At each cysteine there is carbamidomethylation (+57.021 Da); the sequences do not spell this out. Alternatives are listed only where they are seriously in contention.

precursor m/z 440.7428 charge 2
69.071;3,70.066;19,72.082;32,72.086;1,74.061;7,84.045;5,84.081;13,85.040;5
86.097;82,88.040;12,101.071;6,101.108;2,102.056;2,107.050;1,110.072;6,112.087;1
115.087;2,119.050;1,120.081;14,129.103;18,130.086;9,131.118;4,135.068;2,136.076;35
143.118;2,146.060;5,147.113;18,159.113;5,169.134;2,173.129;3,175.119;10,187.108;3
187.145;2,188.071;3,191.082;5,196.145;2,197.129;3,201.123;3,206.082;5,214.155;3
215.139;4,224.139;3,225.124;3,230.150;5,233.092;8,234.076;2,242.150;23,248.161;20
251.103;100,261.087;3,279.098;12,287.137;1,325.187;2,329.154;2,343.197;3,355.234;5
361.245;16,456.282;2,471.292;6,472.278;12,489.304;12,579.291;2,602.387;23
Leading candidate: DYIQLTK - 98%
Monoisotopic mass: 879.4702 Da | Mass error: +1.0 ppm | Intensity explained: 74% | From protein: PGAP2-interacting protein (Cwh43, Q91YL7) | Residues: 590-596 | Measured neutral mass: 879.471 Da
Assigned peaks: 147.113: y_1 | 248.161: y_2 | 361.245: y_3 | 489.304: y_4 | 602.387: y_5 | 279.098: b_2 | 129.103: y_1-H2O | 130.086: y_1-NH3 | 230.150: y_2-H2O | 471.292: y_4-H2O | 472.278: y_4-NH3 | 261.087: b_2-H2O | 88.040: a_1 | 251.103: a_2 | 187.145: int(LT-CO) | 197.129: int(LT-H2O) | 214.155: int(IQ-CO) | 215.139: int(LT) | 242.150: int(IQ) | 325.187: int(QLT-H2O) | 343.197: int(QLT) | 355.234: int(IQL) | 456.282: int(IQLT) | 74.061: imm(T) | 84.045: imm(Q-NH3) | 84.081: imm(K-NH3) | 86.097: imm(L/I) | 101.071: imm(Q) | 101.108: imm(K) | 136.076: imm(Y)

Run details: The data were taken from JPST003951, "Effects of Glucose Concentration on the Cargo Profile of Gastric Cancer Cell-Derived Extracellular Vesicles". Taxonomy: Mus musculus. EVs isolated from conditioned media of GAN-KP cells; proteins analysed by LC-MS/MS on a Q Exactive and searched against SwissProt Mus musculus. Recorded for this sample: strain: GAN-KP gastric cancer cells; material: extracellular vesicles from conditioned medium. Peptides were produced with trypsin as the protease. Recorded on Q Exactive.